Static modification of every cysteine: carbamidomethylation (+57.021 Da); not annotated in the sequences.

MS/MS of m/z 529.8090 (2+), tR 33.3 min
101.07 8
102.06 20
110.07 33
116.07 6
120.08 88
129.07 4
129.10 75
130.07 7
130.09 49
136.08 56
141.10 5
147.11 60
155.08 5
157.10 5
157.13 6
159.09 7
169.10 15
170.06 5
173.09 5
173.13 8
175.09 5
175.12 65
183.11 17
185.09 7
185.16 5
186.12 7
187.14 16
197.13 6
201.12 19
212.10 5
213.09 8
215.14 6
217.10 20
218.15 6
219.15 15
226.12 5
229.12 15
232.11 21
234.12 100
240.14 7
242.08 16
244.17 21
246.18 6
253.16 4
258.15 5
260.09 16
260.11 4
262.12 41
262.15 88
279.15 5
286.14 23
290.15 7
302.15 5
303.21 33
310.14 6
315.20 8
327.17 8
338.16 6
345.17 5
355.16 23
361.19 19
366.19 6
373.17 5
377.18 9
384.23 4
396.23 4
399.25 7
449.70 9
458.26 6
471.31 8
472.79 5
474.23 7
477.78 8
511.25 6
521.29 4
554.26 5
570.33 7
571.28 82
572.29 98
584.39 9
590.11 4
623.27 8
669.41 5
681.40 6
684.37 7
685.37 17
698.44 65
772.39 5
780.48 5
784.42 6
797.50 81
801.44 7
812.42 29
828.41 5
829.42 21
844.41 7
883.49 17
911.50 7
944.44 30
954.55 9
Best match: NFVNIRPAK
How sure: very high
Mods: none
Molecular formula: C48H79N15O12
Monoisotopic mass: 1057.6033 Da
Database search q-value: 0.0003
Organism: Homo sapiens
Order not shown by the fragments: none
Peak identities: 120.08 [imm. F]; 129.10 [y(1)-H2O]; 130.09 [y(1)-NH3]; 147.11 [y(1)]; 201.12 [y(2)-NH3]; 218.15 [y(2)]; 234.12 [a(2)]; 262.12 [b(2)]; 315.20 [y(3)]; 361.19 [b(3)]; 384.23 [int NIR]; 399.25 [y(7)++]; 471.31 [y(4)]; 472.79 [y(8)++]; 521.29 [precursor-NH3++]; 571.28 [b(5)-NH3]; 584.39 [y(5)]; 681.40 [y(6)-NH3]; 698.44 [y(6)]; 780.48 [y(7)-NH3]; 797.50 [y(7)]

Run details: Organism of origin: Homo sapiens. Experimental condition: material: tumor tissue; clinical group: adamantinomatous craniopharyngioma. The proteins were cleaved with trypsin. Spectra were recorded on Q Exactive Plus using HCD fragmentation.